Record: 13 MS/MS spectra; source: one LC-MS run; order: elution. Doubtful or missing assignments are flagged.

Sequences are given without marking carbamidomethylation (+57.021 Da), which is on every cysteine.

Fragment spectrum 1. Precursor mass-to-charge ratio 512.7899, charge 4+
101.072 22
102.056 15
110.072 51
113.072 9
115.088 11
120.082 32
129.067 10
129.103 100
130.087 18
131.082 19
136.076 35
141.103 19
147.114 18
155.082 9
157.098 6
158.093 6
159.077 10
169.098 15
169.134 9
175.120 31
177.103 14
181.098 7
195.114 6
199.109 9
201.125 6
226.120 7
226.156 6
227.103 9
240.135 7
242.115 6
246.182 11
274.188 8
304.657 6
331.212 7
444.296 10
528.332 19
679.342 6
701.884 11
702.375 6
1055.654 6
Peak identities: 147.11 y1 +K; 246.18 y2 +V; 1055.65 y9; 528.33 y9^2; 129.10 y1-H2O; 130.09 y1-NH3; 304.66 b6-H2O^2; 679.34 b7-H2O; 102.06 a1; 101.07 imm(Q)
Top hit: EAKEAPAQPAPEKVKVEVK (confidence 60%)

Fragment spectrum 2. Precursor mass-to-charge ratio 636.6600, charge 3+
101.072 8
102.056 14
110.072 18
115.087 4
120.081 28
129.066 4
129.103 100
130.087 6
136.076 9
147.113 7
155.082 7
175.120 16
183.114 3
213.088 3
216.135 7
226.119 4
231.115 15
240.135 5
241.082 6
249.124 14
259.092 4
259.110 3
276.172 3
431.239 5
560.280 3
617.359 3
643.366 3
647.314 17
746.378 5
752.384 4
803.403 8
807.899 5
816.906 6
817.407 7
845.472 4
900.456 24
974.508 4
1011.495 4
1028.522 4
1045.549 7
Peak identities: 147.11 y1 +K; 617.36 y4 +RQW; 845.47 y6 +LD; 974.51 y7 +E; 1045.55 y8 +A; 752.38 y12^2; 816.91 y13^2 +E; 276.17 b2 +FK; 129.10 y1-H2O; 130.09 y1-NH3; 1028.52 y8-NH3; 807.90 y13-H2O^2; 101.07 imm(Q); 102.06 imm(E); 120.08 imm(F); 817.41 y13^2 isotope
Top hit: FKETNDKAELDRQWK (confidence 99%)

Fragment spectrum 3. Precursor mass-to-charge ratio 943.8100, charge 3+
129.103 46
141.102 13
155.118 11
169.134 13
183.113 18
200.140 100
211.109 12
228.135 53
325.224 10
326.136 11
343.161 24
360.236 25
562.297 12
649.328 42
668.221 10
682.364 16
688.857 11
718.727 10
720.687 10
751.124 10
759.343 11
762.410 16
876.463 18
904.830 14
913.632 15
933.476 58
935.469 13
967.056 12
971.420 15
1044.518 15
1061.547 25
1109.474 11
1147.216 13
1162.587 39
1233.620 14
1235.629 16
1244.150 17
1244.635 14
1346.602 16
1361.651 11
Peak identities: 360.24 y3 +RGK; 562.30 y5 +SD; 649.33 y6 +S; 762.41 y7 +I; 876.46 y8 +N; 933.48 y9 +G; 1061.55 y10 +Q; 1162.59 y11 +T; 1233.62 y12 +A; 228.14 b2 +NI; 343.16 b3 +D; 129.10 y1-H2O; 1044.52 y10-NH3; 211.11 b2-NH3; 326.14 b3-NH3; 200.14 a2; 325.22 int PVK
Top hit: NIDPVKNKEINSDQATQGNISSDRGK selected as M+1 (confidence 90%)

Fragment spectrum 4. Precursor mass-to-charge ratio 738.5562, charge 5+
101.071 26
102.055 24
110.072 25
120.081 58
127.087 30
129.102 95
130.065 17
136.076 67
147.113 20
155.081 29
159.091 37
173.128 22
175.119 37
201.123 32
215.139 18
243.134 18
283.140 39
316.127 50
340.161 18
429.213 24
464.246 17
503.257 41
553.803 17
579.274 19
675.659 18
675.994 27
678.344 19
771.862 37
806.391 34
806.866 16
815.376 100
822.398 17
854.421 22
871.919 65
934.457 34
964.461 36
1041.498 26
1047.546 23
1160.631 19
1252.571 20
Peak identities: 175.12 y1 +R; 503.26 y8^2; 771.86 y13^2; 815.38 y14^2 +S; 871.92 y15^2 +L; 964.46 y17^2 +GQ; 675.66 y18^3 +P; 1041.50 y19^2 +G; 822.40 b7; 1252.57 b11; 806.87 y14-NH3^2; 127.09 int GP-CO; 155.08 int GP; 173.13 int IS-CO; 201.12 int IS; 215.14 int LE-CO; 243.13 int LE; 283.14 int PGQ; 340.16 int GPGQ; 101.07 imm(Q); 102.06 imm(E); 120.08 imm(F); 136.08 imm(Y); 675.99 y18^3 isotope
Top hit: KISENSYSLDDLEIGPGQLSSSTFDSEKNESRR (confidence 90%)

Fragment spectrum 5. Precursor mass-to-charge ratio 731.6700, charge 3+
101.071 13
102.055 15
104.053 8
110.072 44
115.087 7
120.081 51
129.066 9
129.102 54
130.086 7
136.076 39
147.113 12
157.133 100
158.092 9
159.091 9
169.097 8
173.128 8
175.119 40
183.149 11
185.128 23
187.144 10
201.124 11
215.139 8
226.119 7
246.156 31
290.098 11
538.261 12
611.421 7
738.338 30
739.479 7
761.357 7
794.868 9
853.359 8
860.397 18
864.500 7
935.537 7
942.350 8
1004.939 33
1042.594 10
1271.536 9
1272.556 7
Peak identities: 175.12 y1 +R; 246.16 y2 +A; 538.26 y4 +YE; 738.34 y6 +AE; 794.87 y13^2; 860.40 y14^2 +M; 1004.94 y17^2 +SSD; 185.13 b2 +AI; 158.09 y1-NH3; 157.13 a2; 173.13 int IS-CO; 201.12 int IS; 290.10 int SSD; 102.06 imm(E); 104.05 imm(M); 120.08 imm(F); 136.08 imm(Y)
Top hit: AISSDMFFGREVDAEYEAR (confidence 90%)

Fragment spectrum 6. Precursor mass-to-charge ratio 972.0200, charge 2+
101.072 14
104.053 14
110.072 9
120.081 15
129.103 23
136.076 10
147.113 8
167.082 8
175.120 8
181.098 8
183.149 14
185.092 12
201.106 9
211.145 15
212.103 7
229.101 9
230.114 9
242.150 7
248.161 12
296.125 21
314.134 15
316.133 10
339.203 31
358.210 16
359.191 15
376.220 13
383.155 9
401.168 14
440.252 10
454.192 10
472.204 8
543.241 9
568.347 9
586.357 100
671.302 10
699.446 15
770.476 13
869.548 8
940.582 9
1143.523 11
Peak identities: 147.11 y1 +K; 248.16 y2 +T; 376.22 y3 +Q; 586.36 y5 +PL; 699.45 y6 +L; 770.48 y7 +A; 869.55 y8 +V; 940.58 y9 +A; 229.10 b2 +MP; 316.13 b3 +S; 129.10 y1-H2O; 358.21 y3-H2O; 359.19 y3-NH3; 568.35 y5-H2O; 201.11 a2; 167.08 int PS-H2O; 183.15 int LP-CO; 185.09 int PS; 211.15 int LP; 212.10 int QT-H2O; 230.11 int QT; 242.15 int LQ; 296.13 int PSE-H2O; 314.13 int PSE; 339.20 int PLQ; 401.17 int PSES; 440.25 int PLQT; 472.20 int PSESA; 543.24 int PSESAA; 101.07 imm(Q); 104.05 imm(M)
Top hit: MPSESAAQSLAVALPLQTK selected as M+1 (confidence 90%)

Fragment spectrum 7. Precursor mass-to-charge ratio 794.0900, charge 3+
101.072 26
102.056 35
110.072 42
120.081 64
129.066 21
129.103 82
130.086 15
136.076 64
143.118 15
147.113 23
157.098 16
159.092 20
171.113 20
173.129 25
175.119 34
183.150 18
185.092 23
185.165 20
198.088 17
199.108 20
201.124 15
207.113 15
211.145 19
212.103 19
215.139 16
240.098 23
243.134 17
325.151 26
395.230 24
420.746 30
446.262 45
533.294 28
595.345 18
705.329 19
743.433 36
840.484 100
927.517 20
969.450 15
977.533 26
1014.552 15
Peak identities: 147.11 y1 +K; 446.26 y4 +PTT; 533.29 y5 +S; 743.43 y7 +PL; 840.48 y8 +P; 420.75 y8^2; 927.52 y9 +S; 1014.55 y10 +S; 199.11 b2 +TP; 595.35 b6; 129.10 y1-H2O; 130.09 y1-NH3; 977.53 b10-H2O; 171.11 a2; 395.23 int PSPL; 102.06 imm(E)
Top hit: TPSPLVLEGTIEQ[Deamidated]SSPPLSPTTK (confidence 60%) / TPSPLVLEGTIEQSSPPLSPTTK selected as M+1 (confidence 30%)
Deamidation and a 13C precursor both add about 1 Da.

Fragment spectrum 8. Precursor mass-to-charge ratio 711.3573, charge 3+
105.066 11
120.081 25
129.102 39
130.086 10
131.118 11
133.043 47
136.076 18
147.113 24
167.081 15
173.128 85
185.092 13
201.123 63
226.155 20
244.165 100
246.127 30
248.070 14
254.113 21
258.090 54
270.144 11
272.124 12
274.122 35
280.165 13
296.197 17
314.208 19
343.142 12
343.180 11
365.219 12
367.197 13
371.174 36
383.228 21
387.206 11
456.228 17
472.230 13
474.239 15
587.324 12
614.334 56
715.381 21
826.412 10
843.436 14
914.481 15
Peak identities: 147.11 y1 +K; 244.17 y2 +P; 614.33 y5 +PCI; 715.38 y6 +T; 843.44 y7 +Q; 914.48 y8 +A; 201.12 b2 +SL; 314.21 b3 +L; 474.24 b4 +C; 587.32 b5 +L; 129.10 y1-H2O; 130.09 y1-NH3; 226.16 y2-H2O; 826.41 y7-NH3; 296.20 b3-H2O; 456.23 b4-H2O; 173.13 a2; 167.08 int PS-H2O; 185.09 int PS; 246.13 int LC-CO; 248.07 int SC; 254.11 int PSS-H2O; 258.09 int PC; 272.12 int PSS; 274.12 int LC; 371.17 int CLP; 387.21 int LLC; 133.04 imm(C(cam))
Top hit: SLLCLPSSISCAQTPCIPK (confidence 99%)

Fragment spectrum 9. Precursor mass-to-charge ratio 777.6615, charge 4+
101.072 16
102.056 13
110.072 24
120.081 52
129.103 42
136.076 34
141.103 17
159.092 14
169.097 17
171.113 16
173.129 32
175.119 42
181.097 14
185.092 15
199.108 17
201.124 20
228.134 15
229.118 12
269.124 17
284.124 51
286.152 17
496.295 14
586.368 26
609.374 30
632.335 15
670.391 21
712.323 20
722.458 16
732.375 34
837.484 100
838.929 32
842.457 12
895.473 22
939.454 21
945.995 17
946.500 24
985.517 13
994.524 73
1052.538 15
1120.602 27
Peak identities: 175.12 y1 +R; 586.37 y5; 632.34 y10^2; 732.38 y12^2 +AE; 838.93 y14^2 +NV; 895.47 y15^2 +L; 946.00 y16^2 +T; 994.52 y17^2 +P; 286.15 b2 +ER; 609.37 b5 +PII; 722.46 b6 +L; 837.48 b7 +D; 1120.60 b10 +PAD; 985.52 y17-H2O^2; 269.12 b2-NH3; 102.06 a1; 141.10 int PA-CO; 169.10 int PA; 171.11 int VA; 181.10 int PT-H2O; 199.11 int PT; 201.12 int LD-CO; 228.13 int LN; 229.12 int LD; 284.12 int DPA; 101.07 imm(Q); 136.08 imm(Y); 159.09 imm(W); 946.50 y16^2 isotope
Top hit: ERPIILDPADPTLNVAEGYRWDIVAQR (confidence 99%)

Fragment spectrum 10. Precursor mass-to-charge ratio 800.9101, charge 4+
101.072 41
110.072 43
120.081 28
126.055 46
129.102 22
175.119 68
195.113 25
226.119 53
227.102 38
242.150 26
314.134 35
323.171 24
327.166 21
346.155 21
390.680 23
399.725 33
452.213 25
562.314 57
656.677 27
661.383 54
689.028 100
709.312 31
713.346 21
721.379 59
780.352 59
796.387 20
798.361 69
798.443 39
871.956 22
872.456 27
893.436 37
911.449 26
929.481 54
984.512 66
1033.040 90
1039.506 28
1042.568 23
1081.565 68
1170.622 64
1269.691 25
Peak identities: 175.12 y1 +R; 562.31 y4 +MQK; 661.38 y5 +V; 798.44 y6 +H; 399.73 y6^2; 929.48 y7 +M; 1042.57 y8 +L; 1170.62 y10 +GA; 1269.69 y11 +V; 871.96 y16^2; 984.51 y18^2 +PQ; 656.68 y18^3; 1033.04 y19^2 +P; 689.03 y19^3; 1081.57 y20^2 +P; 721.38 y20^3; 327.17 b4; 798.36 b9; 911.45 b10 +L; 1039.51 b11 +Q; 709.31 b8-H2O; 780.35 b9-H2O; 893.44 b10-H2O; 195.11 int PP; 226.12 int QP; 227.10 int PE; 242.15 int LQ; 314.13 int PES; 323.17 int QPP; 452.21 int PGAPE; 101.07 imm(Q); 110.07 imm(H); 872.46 y16^2 isotope
Top hit: TPGAPESSALQPPPQSSEGLVGALMHVMQKR (confidence 99%)

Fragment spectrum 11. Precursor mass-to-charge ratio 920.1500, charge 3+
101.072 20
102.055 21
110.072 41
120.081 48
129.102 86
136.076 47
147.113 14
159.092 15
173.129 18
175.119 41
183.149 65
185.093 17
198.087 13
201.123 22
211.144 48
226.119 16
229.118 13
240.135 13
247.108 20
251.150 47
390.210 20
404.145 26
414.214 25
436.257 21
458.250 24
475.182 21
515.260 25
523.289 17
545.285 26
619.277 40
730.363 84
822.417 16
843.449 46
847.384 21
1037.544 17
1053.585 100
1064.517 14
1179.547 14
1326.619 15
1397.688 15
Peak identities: 175.12 y1 +R; 458.25 y3 +PW; 545.29 y4 +S; 730.36 y6 +GQ; 843.45 y7 +L; 1053.59 y9 +PL; 1397.69 y12 +DND; 251.15 b2 +LH; 414.21 b3 +Y; 515.26 b4 +T; 1037.54 b9; 183.15 int PL-CO; 185.09 int SP; 201.12 int ID-CO; 211.14 int PL; 229.12 int ID; 436.26 int PPLQ; 523.29 int PPLQS; 101.07 imm(Q); 110.07 imm(H); 136.08 imm(Y); 159.09 imm(W)
Top hit: LHYTPPLQSPIIDNDPLLGQSPWR selected as M+1 (confidence 90%)

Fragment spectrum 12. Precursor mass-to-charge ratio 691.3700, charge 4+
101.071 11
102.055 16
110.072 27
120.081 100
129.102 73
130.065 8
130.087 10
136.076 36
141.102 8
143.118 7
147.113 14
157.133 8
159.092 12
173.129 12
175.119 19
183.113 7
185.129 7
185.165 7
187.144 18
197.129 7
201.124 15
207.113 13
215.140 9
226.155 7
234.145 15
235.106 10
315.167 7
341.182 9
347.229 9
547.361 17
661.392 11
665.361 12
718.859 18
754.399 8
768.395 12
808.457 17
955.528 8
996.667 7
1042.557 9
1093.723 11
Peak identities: 147.11 y1 +K; 234.15 y2 +S; 347.23 y3 +L; 661.39 y6 +NSL; 808.46 y7 +F; 955.53 y8 +F; 1042.56 y9 +S; 226.16 b2 +KP; 341.18 b3 +D; 665.36 b6 +PNI; 718.86 b14^2; 768.40 b15^2 +V; 129.10 y1-H2O; 130.09 y1-NH3; 315.17 int NSL; 102.06 imm(E); 120.08 imm(F)
Top hit: KPDPNIKNNAASEGVLASFFNSLLSK selected as M+1 (confidence 90%)

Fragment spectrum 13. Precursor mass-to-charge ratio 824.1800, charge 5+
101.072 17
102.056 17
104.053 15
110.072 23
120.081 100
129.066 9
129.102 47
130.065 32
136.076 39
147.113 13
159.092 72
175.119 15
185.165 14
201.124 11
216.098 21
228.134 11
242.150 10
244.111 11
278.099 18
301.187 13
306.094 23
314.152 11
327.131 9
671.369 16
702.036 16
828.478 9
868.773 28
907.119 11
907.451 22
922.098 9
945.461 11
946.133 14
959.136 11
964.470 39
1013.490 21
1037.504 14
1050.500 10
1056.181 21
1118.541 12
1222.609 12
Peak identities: 147.11 y1 +K; 301.19 y3 +PG; 828.48 y8; 671.37 y12^2; 868.77 y23^3; 907.12 y24^3 +D; 945.46 y25^3 +D; 964.47 y26^3 +G; 1013.49 y27^3 +F; 1056.18 y29^3 +GA; 129.10 y1-H2O; 101.07 int GA-CO; 129.07 int GA; 201.12 int SL; 216.10 int NT; 228.13 int IN; 244.11 int WG; 102.06 imm(E); 104.05 imm(M); 120.08 imm(F); 159.09 imm(W); 907.45 y24^3 isotope
Top hit: M[Oxidation]CINTEWGAFGDDGSLEDIRTEFDREIDRGSLNPGK (confidence 90%)

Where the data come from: Species: Homo sapiens. Conditions of this sample: material: peripheral blood mononuclear cells; treatment: inflammatory stimulation plus dexamethasone; extract: nuclear proteins; method: Q Exactive LC-MS/MS. Proteins were digested with trypsin. Precursor fragmentation: HCD.